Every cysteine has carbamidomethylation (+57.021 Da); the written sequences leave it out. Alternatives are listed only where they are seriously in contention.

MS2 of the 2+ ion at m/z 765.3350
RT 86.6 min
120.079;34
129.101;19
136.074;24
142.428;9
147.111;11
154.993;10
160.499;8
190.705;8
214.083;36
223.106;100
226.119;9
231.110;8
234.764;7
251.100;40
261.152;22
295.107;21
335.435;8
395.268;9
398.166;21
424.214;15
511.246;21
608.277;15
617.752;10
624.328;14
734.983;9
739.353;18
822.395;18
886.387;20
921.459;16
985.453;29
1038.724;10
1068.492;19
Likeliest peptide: SYFM[+15.9949]VM[+15.9949]DLSYNK, 0.99
Elemental formula: C68H100N14O22S2
Share of listed intensity explained: 72%
Bonds covered: 10 of 11
Observed mass: 1528.655 Da
Explained peaks:
120.079;34 <immonium F>
129.101;19 <y1-H2O>
136.074;24 <immonium Y>
142.428;9 <?>
147.111;11 <y1>
154.993;10 <?>
160.499;8 <?>
190.705;8 <?>
214.083;36 <?>
223.106;100 <a2>
226.119;9 <?>
231.110;8 <?>
234.764;7 <?>
251.100;40 <b2>
261.152;22 <y2>
295.107;21 <internal FM[+15.9949]>
335.435;8 <?>
395.268;9 <?>
398.166;21 <b3>
424.214;15 <y3>
511.246;21 <y4>
608.277;15 <?>
617.752;10 <?>
624.328;14 <y5>
734.983;9 <?>
739.353;18 <y6>
822.395;18 <?>
886.387;20 <y7>
921.459;16 <y8-CH4SO>
985.453;29 <y8>
1038.724;10 <?>
1068.492;19 <y9-CH4SO>

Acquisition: Sample details: organism: Nicotiana benthamiana. Digestion was done with trypsin. Instrument = Orbitrap Exploris 480; fragmentation = HCD.